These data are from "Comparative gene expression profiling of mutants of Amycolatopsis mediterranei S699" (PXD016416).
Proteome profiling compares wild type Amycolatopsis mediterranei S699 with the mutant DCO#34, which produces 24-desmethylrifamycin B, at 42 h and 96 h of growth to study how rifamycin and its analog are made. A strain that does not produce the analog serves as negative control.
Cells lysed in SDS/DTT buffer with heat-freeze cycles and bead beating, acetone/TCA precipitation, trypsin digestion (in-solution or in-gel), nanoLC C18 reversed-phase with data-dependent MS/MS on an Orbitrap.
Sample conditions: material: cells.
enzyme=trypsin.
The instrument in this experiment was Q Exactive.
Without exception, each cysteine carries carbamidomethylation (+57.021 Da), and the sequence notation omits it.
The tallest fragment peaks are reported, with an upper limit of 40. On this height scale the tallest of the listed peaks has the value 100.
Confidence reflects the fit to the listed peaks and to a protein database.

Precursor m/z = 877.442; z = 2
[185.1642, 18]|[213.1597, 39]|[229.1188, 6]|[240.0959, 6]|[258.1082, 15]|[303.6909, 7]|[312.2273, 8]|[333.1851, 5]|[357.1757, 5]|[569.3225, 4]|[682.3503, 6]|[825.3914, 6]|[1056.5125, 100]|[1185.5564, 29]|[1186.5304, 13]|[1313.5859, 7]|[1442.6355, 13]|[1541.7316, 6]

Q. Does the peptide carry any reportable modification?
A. No.

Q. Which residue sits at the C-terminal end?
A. Arginine, i.e. R.

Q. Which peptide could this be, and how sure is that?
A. VLVEQEPNYSYVSAR
Confidence: 99%

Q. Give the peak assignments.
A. {"a2": 185.1642, "b2": 213.1597, "internal VE": 229.1188, "internal EQ-H2O": 240.0959, "internal EQ": 258.1082, "b3": 312.2273, "y3": 333.1851, "internal VEQ": 357.1757, "b5": 569.3225, "y6": 682.3503, "y9": 1056.5125, "y10": 1185.5564, "y11": 1313.5859, "y12": 1442.6355, "y13": 1541.7316}

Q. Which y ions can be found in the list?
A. y3, y6, y9, y10, y11, y12 and y13.

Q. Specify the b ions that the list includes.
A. b2, b3 and b5.

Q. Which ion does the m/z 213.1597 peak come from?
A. The ion observed at m/z 213.1597 is b2. It represents the first 2 residues (VL), charge 1+.

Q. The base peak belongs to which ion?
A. The peak at m/z 1056.5125 is the ion y9, which here means the last 9 residues (PNYSYVSAR), charge 1+.